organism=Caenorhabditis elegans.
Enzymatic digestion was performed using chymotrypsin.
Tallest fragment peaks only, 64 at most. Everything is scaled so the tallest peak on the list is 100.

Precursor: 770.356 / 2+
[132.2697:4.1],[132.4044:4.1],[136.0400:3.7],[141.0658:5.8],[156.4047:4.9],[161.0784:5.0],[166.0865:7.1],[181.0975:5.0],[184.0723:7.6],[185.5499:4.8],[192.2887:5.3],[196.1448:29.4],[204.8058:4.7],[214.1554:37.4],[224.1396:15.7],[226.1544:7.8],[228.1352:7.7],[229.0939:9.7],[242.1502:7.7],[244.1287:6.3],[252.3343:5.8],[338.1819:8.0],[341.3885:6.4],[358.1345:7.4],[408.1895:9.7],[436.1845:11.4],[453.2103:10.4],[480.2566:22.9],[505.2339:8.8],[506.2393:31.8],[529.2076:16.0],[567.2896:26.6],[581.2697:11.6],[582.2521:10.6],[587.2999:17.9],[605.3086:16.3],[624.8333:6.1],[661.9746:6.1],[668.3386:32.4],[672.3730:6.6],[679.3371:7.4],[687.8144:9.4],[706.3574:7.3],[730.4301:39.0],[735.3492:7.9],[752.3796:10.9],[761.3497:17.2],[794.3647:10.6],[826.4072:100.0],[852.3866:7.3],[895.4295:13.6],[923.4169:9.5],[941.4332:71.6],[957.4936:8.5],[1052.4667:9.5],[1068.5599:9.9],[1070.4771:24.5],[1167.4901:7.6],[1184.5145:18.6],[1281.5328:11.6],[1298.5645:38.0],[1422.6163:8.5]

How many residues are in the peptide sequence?
14 residues long.

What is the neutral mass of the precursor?
Result 1538.697 Da; calc: (m/z − 1.00728) × 2.

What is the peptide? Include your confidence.
QLNNEDGTTSGTRF, 99%

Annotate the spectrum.
166.09,y1
214.16,a2
224.14,b2-H2O
228.14,internal LN
229.09,internal NN
242.15,b2
338.18,b3-H2O
358.13,internal NNE
453.21,b4-NH3
480.26,y4
567.29,y5
581.27,b5-H2O
582.25,b5-NH3
668.34,y6
687.81,b13^2
761.35,precursor-H2O^2
826.41,y8
923.42,y9-H2O
941.43,y9
1052.47,y10-H2O
1070.48,y10
1167.49,y11-NH3
1184.51,y11
1281.53,y12-NH3
1298.56,y12